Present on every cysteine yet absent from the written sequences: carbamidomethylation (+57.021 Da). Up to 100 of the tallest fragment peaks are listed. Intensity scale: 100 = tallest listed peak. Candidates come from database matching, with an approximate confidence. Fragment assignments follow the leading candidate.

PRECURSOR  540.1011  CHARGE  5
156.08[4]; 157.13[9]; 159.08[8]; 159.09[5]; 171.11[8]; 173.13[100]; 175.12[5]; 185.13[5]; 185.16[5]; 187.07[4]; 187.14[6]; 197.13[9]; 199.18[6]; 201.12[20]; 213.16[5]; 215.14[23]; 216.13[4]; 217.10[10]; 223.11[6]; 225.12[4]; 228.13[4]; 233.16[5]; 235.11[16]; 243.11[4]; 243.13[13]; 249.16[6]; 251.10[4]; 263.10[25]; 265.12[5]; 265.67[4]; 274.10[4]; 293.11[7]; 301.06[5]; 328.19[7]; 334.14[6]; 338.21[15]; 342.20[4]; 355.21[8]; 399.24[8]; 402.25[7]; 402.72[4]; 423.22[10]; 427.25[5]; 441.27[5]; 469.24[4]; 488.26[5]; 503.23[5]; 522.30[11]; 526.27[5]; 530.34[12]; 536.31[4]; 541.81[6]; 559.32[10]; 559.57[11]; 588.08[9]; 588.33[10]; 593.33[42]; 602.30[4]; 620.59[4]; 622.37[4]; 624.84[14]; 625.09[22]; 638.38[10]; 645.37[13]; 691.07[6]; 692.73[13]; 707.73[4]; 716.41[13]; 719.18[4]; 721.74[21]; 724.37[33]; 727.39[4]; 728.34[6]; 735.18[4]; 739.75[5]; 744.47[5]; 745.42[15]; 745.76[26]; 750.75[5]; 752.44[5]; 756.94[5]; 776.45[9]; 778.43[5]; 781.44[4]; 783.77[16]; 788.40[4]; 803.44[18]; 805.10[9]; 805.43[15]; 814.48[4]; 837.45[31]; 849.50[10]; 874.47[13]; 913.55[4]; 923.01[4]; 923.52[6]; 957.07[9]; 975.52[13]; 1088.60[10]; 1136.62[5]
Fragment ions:
| m/z | ion |
|---|---|
| 175.12 | y1+ +R |
| 402.25 | y3+ +NL |
| 530.34 | y4+ +K |
| 265.67 | y4++ |
| 645.37 | y5+ +D |
| 716.41 | y6+ +A |
| 803.44 | y7+ +S |
| 874.47 | y8+ +A |
| 975.52 | y9+ +T |
| 488.26 | y9++ |
| 1088.60 | y10+ +L |
| 849.50 | y15++ |
| 913.55 | y16++ +K |
| 957.07 | y17++ +S |
| 638.38 | y17+++ |
| 692.73 | y18+++ +Y |
| 721.74 | y19+++ +S |
| 745.42 | y20+++ +A |
| 783.77 | y21+++ +D |
| 201.12 | b2+ +SI |
| 173.13 | a2+ |
| 274.10 | int DAS |
| 334.14 | int FDA |
| 745.76 | y20+++ M+1 |
Candidate: SIFDASYSKLNRLILTASADKNLR - near certain
Modifications: none; Mass error: +1.3 ppm; Explained intensity: 37%; Bonds covered: 17 of 23; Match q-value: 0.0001; Residues whose order the peaks leave open: S1-I2, L10-I14, N22-L23

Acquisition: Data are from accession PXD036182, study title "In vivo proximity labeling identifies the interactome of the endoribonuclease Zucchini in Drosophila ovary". The sample analysed here came from Drosophila melanogaster. Recorded for this sample: material: ovary; genotype: transgenic Zucchini-TurboID; treatment: bait: Zucchini-TurboID; extract: streptavidin-enriched biotinylated peptides. Digestion protease: trypsin. Note that the data were acquired on Orbitrap Eclipse with HCD fragmentation.